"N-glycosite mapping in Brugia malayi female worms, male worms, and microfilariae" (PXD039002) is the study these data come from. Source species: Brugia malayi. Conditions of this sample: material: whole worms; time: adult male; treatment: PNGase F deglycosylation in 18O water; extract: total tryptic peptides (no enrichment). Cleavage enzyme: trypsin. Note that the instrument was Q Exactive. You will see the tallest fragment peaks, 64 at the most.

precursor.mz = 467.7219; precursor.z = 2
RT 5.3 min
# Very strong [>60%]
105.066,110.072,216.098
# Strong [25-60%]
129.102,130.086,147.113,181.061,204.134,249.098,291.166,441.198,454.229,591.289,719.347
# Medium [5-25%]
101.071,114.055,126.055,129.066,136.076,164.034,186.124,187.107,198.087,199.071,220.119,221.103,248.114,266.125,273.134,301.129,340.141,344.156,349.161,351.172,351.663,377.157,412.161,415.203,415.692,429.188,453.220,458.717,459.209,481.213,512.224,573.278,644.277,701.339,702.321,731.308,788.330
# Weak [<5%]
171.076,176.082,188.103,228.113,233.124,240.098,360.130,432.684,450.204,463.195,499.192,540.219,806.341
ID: SQQHYSGK
Confidence: 99%
Other possibilities: n/a
PTMs: none; Precursor mass error: -1.3 ppm; Cleavages seen: 6 of 7; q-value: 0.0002; Protein: Thrombospondin type 1 domain containing protein (Bm7870, A0A4E9EZP8); Protein's organism: Brugia malayi; Observed mass: 933.429 Da
Annotated peaks: 147.113 (y1), 204.134 (y2), 291.166 (y3), 454.229 (y4), 591.289 (y5), 719.347 (y6), 216.098 (b2), 344.156 (b3), 481.213 (b4), 644.277 (b5), 731.308 (b6), 788.330 (b7), 129.102 (y1-H2O), 130.086 (y1-NH3), 186.124 (y2-H2O), 187.107 (y2-NH3), 573.278 (y5-H2O), 701.339 (y6-H2O), 702.321 (y6-NH3), 351.172 (y6-H2O++), 351.663 (y6-NH3++), 415.203 (y7-H2O++), 415.692 (y7-NH3++), 198.087 (b2-H2O), 199.071 (b2-NH3), 188.103 (a2), 453.220 (a4), 458.717 (parent-H2O++), 459.209 (parent-NH3++), 266.125 (QH internal), 273.134 (HY-CO internal), 301.129 (HY internal), 429.188 (QHY internal), 101.071 (imm Q), 110.072 (imm H), 136.076 (imm Y)